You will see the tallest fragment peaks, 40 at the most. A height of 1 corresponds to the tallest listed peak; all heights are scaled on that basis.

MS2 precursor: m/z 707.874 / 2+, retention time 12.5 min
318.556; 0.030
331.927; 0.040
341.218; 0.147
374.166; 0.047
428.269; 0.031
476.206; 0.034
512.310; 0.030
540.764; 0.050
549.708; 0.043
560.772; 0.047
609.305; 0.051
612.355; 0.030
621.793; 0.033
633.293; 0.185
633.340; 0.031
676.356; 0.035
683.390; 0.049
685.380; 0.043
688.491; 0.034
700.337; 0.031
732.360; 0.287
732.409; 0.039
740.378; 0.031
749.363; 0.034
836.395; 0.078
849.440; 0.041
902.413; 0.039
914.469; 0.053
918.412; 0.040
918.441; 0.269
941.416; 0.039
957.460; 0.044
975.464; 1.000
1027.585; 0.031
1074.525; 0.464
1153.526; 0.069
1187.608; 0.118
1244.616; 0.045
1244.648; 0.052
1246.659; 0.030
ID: (cam)-LGLVGWVQNTDR
Conf.: 0.90
Share of listed intensity explained: 70% | Bonds covered: 7 of 11 | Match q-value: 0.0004 | Protein match: Acylphosphatase-1 (Acyp1, P56376) | Precursor neutral mass: 1413.733 Da
Fragment ions:
ion	m/z
b3	341.218
y3-NH3	374.166
y5	633.293
b6	683.390
y6	732.360
y7	918.441
y8-H2O	957.460
y8	975.464
y9	1074.525
y10	1187.608
y11	1244.648

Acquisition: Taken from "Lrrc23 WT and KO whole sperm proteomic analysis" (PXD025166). Sample species: Mus musculus. Proteolytic enzyme: trypsin. What were the spectra measured on? timsTOF Pro.